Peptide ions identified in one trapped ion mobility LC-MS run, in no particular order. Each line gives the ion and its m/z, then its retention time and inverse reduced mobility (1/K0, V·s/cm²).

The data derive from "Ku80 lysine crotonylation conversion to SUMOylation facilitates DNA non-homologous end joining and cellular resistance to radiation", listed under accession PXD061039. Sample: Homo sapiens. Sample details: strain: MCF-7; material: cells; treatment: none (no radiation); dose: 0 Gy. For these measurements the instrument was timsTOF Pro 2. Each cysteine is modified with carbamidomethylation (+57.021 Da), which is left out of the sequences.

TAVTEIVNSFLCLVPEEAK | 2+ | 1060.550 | 87.5 min | 1.256
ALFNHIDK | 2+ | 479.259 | 10.7 min | 0.840
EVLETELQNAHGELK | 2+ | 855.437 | 29.7 min | 1.150
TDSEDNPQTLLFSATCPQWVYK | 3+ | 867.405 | 75.5 min | 0.997
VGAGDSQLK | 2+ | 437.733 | 3.4 min | 0.792
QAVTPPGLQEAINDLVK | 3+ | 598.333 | 72.8 min | 0.929
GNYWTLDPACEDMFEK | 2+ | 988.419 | 62.8 min | 1.139
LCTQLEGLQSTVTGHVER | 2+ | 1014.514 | 38.7 min | 1.193
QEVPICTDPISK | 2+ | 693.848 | 29.4 min | 0.979
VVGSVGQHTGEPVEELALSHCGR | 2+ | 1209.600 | 27.7 min | 1.274
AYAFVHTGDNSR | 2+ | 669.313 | 9.4 min | 0.978
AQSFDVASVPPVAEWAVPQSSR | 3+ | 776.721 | 69.7 min | 0.918
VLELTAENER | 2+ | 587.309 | 18.7 min | 0.924
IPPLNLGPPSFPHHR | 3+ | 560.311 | 38.7 min | 0.801
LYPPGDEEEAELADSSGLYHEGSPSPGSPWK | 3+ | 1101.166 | 54.1 min | 1.242
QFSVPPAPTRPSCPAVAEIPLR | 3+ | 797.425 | 50.5 min | 0.956
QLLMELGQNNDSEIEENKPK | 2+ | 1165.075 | 36.2 min | 1.315
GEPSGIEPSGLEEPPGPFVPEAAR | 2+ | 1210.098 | 57.2 min | 1.281
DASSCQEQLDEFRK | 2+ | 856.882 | 16.4 min | 1.068
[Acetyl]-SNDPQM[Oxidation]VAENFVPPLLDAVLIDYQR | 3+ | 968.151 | 84.4 min | 1.016
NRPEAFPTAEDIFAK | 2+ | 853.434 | 43.1 min | 1.124
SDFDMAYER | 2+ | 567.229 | 22.8 min | 0.884
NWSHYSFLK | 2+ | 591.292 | 27.0 min | 0.924
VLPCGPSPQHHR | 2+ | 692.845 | 4.4 min | 0.975
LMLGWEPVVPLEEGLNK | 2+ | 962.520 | 79.5 min | 1.162
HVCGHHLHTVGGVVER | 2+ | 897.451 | 4.3 min | 1.123
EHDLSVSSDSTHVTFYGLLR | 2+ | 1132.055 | 50.1 min | 1.277
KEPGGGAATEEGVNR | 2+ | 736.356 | 3.6 min | 0.974
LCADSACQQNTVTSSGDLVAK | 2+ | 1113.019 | 24.5 min | 1.246
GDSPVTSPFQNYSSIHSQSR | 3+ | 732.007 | 29.9 min | 0.966